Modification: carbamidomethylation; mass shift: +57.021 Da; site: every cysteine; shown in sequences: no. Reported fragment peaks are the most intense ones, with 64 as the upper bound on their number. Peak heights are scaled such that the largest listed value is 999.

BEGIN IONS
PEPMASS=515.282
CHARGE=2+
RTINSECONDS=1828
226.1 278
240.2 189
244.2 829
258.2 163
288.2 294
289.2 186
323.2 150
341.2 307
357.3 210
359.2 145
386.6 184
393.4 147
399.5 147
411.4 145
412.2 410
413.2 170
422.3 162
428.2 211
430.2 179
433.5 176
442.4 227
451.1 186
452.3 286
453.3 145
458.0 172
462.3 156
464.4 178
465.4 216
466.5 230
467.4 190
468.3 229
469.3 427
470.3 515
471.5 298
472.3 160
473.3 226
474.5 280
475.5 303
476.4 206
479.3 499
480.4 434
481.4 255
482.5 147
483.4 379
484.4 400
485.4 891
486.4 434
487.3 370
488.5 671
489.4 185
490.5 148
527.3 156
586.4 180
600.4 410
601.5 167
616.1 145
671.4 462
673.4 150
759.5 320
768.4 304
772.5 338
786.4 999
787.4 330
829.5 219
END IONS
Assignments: 240.2 (b2-H2O); 244.2 (y2); 258.2 (b2); 341.2 (b3-H2O); 357.3 (y3); 359.2 (b3); 412.2 (b4-H2O); 430.2 (b4); 468.3 (y4-NH3); 485.4 (y4); 527.3 (b5-H2O); 600.4 (y5); 601.5 (y5 13C); 671.4 (y6); 673.4 (b6); 768.4 (b7-H2O); 772.5 (y7); 786.4 (b7); 787.4 (b7 13C)
Leading candidate: [+27.9949]-TQTADKIPK
Conf.: 0.85
Also possible: none in contention
Theoretical neutral mass: 1028.5502 Da
Explained intensity: 38%
From protein: Flagellar attachment zone protein 1 conserved domain-containing protein (TCDM_05004, V5AZQ0)
Precursor neutral mass: 1028.549 Da

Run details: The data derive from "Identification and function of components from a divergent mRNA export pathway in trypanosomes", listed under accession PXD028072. The sample is from Trypanosoma cruzi Dm28c. Conditions of this sample: strain: Dm28c; genotype: wild type. Digested with trypsin. Instrument: LTQ Orbitrap XL ETD. Expect fragment mass errors of up to 0.5 m/z.